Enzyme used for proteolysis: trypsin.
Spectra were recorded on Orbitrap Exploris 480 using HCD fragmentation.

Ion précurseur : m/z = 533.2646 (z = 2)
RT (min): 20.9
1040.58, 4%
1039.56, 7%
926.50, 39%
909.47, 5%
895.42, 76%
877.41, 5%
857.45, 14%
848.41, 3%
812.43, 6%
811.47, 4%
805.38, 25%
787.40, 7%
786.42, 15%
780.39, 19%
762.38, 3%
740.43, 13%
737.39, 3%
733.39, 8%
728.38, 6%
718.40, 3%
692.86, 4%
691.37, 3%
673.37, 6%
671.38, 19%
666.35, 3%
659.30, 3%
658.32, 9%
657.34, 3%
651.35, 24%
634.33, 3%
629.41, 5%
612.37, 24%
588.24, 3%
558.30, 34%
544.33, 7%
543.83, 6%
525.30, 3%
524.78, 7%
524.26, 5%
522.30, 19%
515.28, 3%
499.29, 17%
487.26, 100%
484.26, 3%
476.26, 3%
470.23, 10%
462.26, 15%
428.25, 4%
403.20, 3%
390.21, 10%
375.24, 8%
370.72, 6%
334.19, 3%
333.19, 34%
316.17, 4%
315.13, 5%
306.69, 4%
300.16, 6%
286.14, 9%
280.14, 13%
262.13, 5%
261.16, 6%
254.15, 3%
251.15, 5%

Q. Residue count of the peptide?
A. 9 amino acid residues.

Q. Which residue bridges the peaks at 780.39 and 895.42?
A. It works out to 115.03, which fits aspartate (D) (residue mass 115.03).

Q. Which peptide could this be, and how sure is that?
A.
#1 GIDEEFTVR (near certain)

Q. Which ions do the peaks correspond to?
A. y3 375.24 | y4 522.30 | y5 651.35 | y6 780.39 | y7 895.42 | b3 286.14 | y6-H2O 762.38 | y7-H2O 877.41 | precursor-H2O^2 524.26
Probably mixed in: KALDALQADLAPSQR [z=3] - y3 390.21 | b4 428.25 | y4 487.26 | b5 499.29 | y5 558.30 | b6 612.37 | y6 671.38 | b7 740.43 | b8 811.47 | y8 857.45 | b9 926.50